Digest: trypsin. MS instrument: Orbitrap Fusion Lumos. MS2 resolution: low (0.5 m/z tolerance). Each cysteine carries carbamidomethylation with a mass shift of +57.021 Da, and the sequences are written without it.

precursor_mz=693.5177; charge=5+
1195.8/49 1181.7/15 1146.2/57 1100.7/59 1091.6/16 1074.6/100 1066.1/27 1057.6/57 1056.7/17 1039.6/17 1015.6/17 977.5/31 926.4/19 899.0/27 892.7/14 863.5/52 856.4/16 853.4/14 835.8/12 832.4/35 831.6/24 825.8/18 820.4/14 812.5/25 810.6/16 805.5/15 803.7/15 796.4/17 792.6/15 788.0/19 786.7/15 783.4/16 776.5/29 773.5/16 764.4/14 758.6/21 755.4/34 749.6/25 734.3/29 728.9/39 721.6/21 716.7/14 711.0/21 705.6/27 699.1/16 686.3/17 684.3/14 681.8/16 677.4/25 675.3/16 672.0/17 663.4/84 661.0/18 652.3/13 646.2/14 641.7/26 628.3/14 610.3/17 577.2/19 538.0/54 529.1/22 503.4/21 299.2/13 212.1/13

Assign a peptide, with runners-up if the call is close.
1. AHKQVCSDINECESGRGTTCVPNSICINTR | almost certain, 99%

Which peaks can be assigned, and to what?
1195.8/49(b21^2+) 1181.7/15(?) 1146.2/57(b20^2+) 1100.7/59(?) 1091.6/16(y19^2+) 1074.6/100(y9) 1066.1/27(b19^2+) 1057.6/57(?) 1056.7/17(?) 1039.6/17(b9) 1015.6/17(b18^2+) 977.5/31(y8) 926.4/19(b8) 899.0/27(?) 892.7/14(?) 863.5/52(y7) 856.4/16(?) 853.4/14(?) 835.8/12(?) 832.4/35(?) 831.6/24(?) 825.8/18(?) 820.4/14(?) 812.5/25(?) 810.6/16(?) 805.5/15(?) 803.7/15(?) 796.4/17(?) 792.6/15(?) 788.0/19(?) 786.7/15(b13^2+) 783.4/16(?) 776.5/29(y6) 773.5/16(?) 764.4/14(?) 758.6/21(?) 755.4/34(?) 749.6/25(?) 734.3/29(?) 728.9/39(?) 721.6/21(?) 716.7/14(?) 711.0/21(?) 705.6/27(?) 699.1/16(?) 686.3/17(?) 684.3/14(?) 681.8/16(?) 677.4/25(?) 675.3/16(?) 672.0/17(?) 663.4/84(y5) 661.0/18(?) 652.3/13(?) 646.2/14(?) 641.7/26(?) 628.3/14(?) 610.3/17(?) 577.2/19(?) 538.0/54(y9^2+) 529.1/22(?) 503.4/21(y4) 299.2/13(?) 212.1/13(?)